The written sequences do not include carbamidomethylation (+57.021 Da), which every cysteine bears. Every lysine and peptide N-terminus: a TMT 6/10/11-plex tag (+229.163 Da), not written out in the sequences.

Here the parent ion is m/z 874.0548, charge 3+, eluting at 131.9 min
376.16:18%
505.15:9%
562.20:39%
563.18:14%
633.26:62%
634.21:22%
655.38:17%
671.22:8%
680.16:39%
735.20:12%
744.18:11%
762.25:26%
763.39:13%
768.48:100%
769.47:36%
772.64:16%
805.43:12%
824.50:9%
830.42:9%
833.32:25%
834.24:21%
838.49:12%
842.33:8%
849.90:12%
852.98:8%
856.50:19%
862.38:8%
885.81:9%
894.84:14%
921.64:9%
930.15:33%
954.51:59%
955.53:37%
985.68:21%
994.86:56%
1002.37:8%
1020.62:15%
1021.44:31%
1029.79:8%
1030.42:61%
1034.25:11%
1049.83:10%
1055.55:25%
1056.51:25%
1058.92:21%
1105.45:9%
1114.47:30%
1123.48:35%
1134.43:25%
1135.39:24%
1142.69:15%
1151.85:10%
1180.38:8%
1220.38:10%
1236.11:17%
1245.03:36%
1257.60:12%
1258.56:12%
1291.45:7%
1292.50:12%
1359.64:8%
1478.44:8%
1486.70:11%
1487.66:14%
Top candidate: D[-18.0106]NLTLWTSDTQGDEAEAGEGGEN
How sure: 0.55
Runners-up: DNLT[-18.0106]LWTSDTQGDEAEAGEGGEN (0.30)
The peaks do not settle the modification site.
Assigned peaks for the leading candidate: 376.16 -> y4 | 505.15 -> y5 | 562.20 -> y6 | 563.18 -> y6 13C | 633.26 -> y7 | 634.21 -> y7 13C | 655.38 -> b4 | 744.18 -> b11 2+ or y8-H2O | 762.25 -> y8 | 763.39 -> y8 13C | 768.48 -> b5 | 769.47 -> b5 13C | 772.64 -> b12 2+ | 833.32 -> y9 | 930.15 -> b15 2+ | 954.51 -> b6 | 955.53 -> b6 13C | 985.68 -> b16-H2O 2+ | 994.86 -> b16 2+ | 1030.42 -> b17 2+ | 1055.55 -> b7 | 1123.48 -> b19 2+ | 1134.43 -> y12 | 1142.69 -> b8 or b20-H2O 2+ | 1151.85 -> b20 2+ | 1245.03 -> b22 2+ | 1257.60 -> b9 | 1258.56 -> b9 13C | 1478.44 -> y15 | 1486.70 -> b11

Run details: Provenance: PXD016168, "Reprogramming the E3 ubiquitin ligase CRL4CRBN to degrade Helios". This sample is of Homo sapiens origin. Sample conditions: run type: fraction series; strain: Jurkat; material: cells; health: T-cell acute lymphoblastic leukemia cell line; time: 4 hours; tmt channels: vehicle (DMSO) x3, ALV1 1 µM, ALV2 1 µM; fraction: 4. Proteins were proteolysed with trypsin. Instrument: Orbitrap Fusion Lumos; fragmentation: CID. Fragment masses are of low resolution, good to about 0.5 m/z.